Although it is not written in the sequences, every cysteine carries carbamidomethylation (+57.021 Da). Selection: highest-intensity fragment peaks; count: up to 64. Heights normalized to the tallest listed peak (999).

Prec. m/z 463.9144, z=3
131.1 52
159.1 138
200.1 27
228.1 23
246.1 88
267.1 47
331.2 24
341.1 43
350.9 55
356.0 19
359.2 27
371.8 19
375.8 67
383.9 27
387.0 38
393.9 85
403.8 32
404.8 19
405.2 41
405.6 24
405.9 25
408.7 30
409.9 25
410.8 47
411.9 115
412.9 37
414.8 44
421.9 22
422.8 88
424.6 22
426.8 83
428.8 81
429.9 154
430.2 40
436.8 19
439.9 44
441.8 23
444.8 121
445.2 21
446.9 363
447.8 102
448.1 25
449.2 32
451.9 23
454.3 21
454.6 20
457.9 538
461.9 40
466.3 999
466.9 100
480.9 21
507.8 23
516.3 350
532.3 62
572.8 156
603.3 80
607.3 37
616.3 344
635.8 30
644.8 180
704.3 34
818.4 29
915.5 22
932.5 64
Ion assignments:
y(2): 246.1
y(3)-H2O: 341.1
y(3): 359.2
b(3): 375.8
b(8)^2: 466.3
b(9)^2: 516.3
b(10)^2: 572.8
b(8): 932.5
Best hit: MEDIQLAMVIAR
Assignment confidence: leaning
Runners-up: QEDKNAMDVIVK, doubtful

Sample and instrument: The material is from Homo sapiens. Conditions of this sample: strain: HEK293T; material: cell lysate; method: QSTAR LC-MS/MS. Proteins were proteolysed with trypsin. Fragment m/z values are accurate only to about 0.5.